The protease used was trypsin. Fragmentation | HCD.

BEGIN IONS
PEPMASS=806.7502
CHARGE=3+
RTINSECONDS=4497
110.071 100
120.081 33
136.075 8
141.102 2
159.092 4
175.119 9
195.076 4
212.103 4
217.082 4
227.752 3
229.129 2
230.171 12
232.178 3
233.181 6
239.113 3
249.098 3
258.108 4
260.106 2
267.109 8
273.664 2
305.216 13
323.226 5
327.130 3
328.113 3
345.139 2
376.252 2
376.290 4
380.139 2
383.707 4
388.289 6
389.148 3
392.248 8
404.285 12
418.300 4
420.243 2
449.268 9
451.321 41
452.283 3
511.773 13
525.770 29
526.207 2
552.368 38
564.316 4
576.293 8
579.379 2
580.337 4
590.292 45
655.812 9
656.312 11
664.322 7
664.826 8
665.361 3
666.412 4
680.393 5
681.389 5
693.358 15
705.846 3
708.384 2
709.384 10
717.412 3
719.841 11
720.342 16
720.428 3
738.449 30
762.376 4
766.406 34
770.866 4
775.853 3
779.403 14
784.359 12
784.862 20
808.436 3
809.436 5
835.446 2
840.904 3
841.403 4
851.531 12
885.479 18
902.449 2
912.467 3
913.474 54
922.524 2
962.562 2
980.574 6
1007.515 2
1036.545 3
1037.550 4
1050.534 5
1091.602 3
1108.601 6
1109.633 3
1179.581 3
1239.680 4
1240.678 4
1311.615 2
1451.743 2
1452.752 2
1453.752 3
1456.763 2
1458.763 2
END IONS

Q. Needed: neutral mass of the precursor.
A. Take the m/z, subtract 1.00728, multiply what remains by 3, and you get 2417.229 Da.

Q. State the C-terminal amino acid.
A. Lysine (K).

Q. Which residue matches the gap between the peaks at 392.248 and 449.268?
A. A difference of 57.020 is observed; it matches glycine (G), residue mass 57.021.

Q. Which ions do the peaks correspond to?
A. [(451.321, "y1"), (552.368, "y2"), (738.449, "y3"), (851.531, "y4"), (980.574, "y5"), (1239.680, "y7"), (392.248, "b1"), (449.268, "b2"), (709.384, "b4"), (766.406, "b5"), (913.474, "b6"), (1050.534, "b7"), (525.770, "b7 2+"), (1179.581, "b8"), (590.292, "b8 2+"), (655.812, "b9 2+"), (719.841, "b10 2+"), (784.359, "b11 2+"), (840.904, "b12 2+"), (962.562, "y5-H2O"), (1091.602, "y6-NH3"), (775.853, "b11-NH3 2+"), (681.389, "a4"), (885.479, "a6"), (239.113, "int HE-CO"), (249.098, "int HE-H2O"), (258.108, "int QE"), (260.106, "int MQ"), (267.109, "int HE"), (389.148, "int EMQ"), (526.207, "int HEMQ"), (110.071, "Imm-H"), (120.081, "Imm-F"), (136.075, "Imm-Y"), (159.092, "Imm-W"), (305.216, "cleaved tag"), (656.312, "b9 2+ iso1"), (720.342, "b10 2+ iso1"), (784.862, "b11 2+ iso1"), (841.403, "b12 2+ iso1"), (1240.678, "y7 iso1")]

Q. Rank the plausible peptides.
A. [TMTpro]-SGPYGFHEMQELWTK[TMTpro], 99%

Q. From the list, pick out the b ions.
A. b1, b2, b4, b5, b6, b7, b8, b9, b10, b11 and b12.

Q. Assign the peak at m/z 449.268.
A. Ion b2 is the peak at m/z 449.268: the first 2 residues (SG), charge 1+.